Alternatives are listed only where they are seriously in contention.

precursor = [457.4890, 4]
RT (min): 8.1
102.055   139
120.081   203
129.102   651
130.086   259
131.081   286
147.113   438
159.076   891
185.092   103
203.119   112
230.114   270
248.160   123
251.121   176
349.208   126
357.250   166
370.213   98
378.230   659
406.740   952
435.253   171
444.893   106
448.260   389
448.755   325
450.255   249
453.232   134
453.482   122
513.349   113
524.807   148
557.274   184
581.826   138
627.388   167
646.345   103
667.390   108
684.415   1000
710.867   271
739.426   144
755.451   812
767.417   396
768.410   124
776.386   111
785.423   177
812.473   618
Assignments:
- y1 +K, 147.113
- y2 +T, 248.160
- y3 +T, 349.208
- y4 +T, 450.255
- y10(2+), 524.807
- y11(2+) +N, 581.826
- y12(2+) +E, 646.345
- y13(2+) +E, 710.867
- y14(2+) +M, 776.386
- y1-H2O, 129.102
- y1-NH3, 130.086
- parent-NH3(4+), 453.232
- imm. E, 102.055
- imm. F, 120.081
- parent-NH3(4+) isotope, 453.482
Candidates, best first:
- KFMEENGKKEGVTTTK (prob. 99%)
PTMs: none
Molecular formula: C78H131N21O27S
Monoisotopic mass: 1825.9244 Da
Precursor error: +1.4 ppm
Share of listed intensity explained: 27%
Precursor neutral mass: 1825.927 Da

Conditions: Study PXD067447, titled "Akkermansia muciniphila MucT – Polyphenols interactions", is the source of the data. Organism(s): Akkermansia muciniphila ATCC BAA-835. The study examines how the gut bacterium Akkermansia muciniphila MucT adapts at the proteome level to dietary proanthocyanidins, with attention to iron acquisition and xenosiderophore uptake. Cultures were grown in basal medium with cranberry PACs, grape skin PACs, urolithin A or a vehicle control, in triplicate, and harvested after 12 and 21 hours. Sample details: strain: MucT (ATCC BAA-835); material: cells; medium: basal medium; treatment: vehicle control; time: 12 h. Proteins were subjected to digestion with trypsin. Mass spectrometer: Orbitrap Exploris 480. Fragmentation method: HCD.